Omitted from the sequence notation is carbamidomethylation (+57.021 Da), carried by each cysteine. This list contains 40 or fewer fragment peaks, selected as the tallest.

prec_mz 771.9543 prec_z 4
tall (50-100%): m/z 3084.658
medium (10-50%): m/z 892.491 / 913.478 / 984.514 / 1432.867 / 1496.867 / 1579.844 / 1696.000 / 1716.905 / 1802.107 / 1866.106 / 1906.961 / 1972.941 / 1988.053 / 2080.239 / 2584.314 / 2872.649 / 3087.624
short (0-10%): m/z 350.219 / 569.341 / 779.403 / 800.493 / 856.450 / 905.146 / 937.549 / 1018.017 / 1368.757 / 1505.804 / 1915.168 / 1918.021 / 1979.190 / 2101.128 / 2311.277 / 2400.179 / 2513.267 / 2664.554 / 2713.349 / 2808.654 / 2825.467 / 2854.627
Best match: VLHATQELITLGLAKPILIGRPSVIEM[+15.9949]R (fairly high)
Modified residues: oxidation on M27; Chemical formula: C139H242N38O38S; Mass error: -0.4 ppm; Explained intensity: 35%; Bond coverage: 10 of 27; Observed mass: 3083.788 Da; Order taken from the database: V1-L2, T5-E7, G12-L13, A14-K15, P16-R28
Peak assignments: 350.219 = b_3, 779.403 = b_7, 892.491 = b_8, 1432.867 = y_13-CH4SO, 1496.867 = y_13, 1696.000 = y_15, 1802.107 = y_17-CH4SO, 1866.106 = y_17, 1979.190 = y_18, 2080.239 = y_19, 2664.554 = y_24, 2808.654 = y_26-CH4SO, 2854.627 = y_26-H2O, 2872.649 = y_26

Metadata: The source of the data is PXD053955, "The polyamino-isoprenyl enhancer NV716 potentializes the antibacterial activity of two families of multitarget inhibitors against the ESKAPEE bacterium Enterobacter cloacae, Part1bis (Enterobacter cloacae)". The sample is from Enterobacter cloacae. The sample: strain: ATCC 23355; material: cell lysate; extract: streptavidin enrichment of click-labelled proteins. Digestion was done with trypsin. Spectra from Q Exactive Plus. Processing: isotope clusters collapsed and converted to charge 1; other peaks left as measured.